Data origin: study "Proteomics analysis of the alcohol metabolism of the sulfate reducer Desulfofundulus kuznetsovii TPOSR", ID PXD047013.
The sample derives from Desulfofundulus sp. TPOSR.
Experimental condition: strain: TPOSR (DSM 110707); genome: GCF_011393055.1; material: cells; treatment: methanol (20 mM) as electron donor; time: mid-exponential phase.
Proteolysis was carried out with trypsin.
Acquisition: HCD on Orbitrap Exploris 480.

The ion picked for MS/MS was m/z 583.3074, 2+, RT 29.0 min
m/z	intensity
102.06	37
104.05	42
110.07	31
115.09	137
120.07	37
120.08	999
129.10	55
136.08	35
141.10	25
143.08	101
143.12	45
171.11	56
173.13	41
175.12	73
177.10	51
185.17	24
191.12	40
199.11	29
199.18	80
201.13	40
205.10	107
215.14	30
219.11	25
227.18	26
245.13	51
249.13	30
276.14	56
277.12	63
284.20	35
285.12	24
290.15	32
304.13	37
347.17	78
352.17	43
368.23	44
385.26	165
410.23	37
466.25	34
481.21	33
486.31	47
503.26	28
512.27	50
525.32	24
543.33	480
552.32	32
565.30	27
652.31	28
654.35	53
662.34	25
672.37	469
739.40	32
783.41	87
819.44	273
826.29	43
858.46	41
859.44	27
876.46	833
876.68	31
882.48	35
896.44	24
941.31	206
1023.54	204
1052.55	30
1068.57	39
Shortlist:
- AAFGFEGTPIR [very high]
PTMs: none | Chemical formula: C54H80N14O15 | Monoisotopic mass: 1164.5928 Da | Precursor error: +6.4 ppm | Cleavages seen: 8 of 10 | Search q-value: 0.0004 | Observed mass: 1164.600 Da | Residues the ladder does not order: P9-I10
Explained peaks: immonium F 120.08, y8+ 876.46, y5+ 543.33, y6+ 672.37, y7+ 819.44, y9+ 1023.54, y3+ 385.26, a2+ 115.09, int(FG) 205.10, b2+ 143.08, b4+ 347.17, y1+ 175.12, int(FE) 277.12, int(TP-CO) 171.11, int(AFG) 276.14, y6-H2O+ 654.35, int(FG-CO) 177.10, y9++ 512.27, y4+ 486.31, y3-NH3+ 368.23, int(FGF) 352.17, y8-H2O+ 858.46, int(AF-CO) 191.12, immonium E 102.06, y7++ 410.23, b3+ 290.15, int(FE-CO) 249.13, int(TP) 199.11, y9-H2O++ 503.26, y8-NH3+ 859.44, int(AF) 219.11, y5-H2O+ 525.32